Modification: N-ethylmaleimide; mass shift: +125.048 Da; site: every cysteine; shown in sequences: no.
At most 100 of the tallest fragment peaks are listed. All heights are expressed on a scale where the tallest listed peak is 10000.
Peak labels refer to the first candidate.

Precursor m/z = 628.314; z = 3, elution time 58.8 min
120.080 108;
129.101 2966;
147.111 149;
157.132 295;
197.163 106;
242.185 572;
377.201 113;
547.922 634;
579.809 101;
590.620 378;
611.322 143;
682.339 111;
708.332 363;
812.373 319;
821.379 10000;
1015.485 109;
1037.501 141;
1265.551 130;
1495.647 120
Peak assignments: y1 = 147.111, y3 = 377.201, y6 = 682.339, y8 = 1015.485, y11^2 = 708.332, y13^2 = 821.379, y13^3 = 547.922, y14^3 = 590.620, b2 = 242.185, y1-H2O = 129.101, y7-NH3 = 812.373, b8-NH3 = 1037.501, immonium F = 120.080
Likeliest peptide: LKPEERDWFSFATEK (fairly confident, 90%)
PTMs: none | Elemental formula: C87H127N21O26 | Theoretical neutral mass: 1881.9261 Da | Backbone bonds with an ion: 7 of 14 | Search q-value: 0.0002 | Measured neutral mass: 1881.920 Da | Order taken from the database: P3-E4, E5-D7, W8-F9, S10-A12, T13-E14

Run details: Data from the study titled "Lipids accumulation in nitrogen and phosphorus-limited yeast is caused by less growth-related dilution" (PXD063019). Species in the dataset: Yarrowia lipolytica and Rhodotorula toruloides. Recorded for this sample: strain: IFO0880; material: cells; method: label-free data-dependent acquisition, Orbitrap Fusion Lumos. Protease for the digest: trypsin. Frag. method: HCD.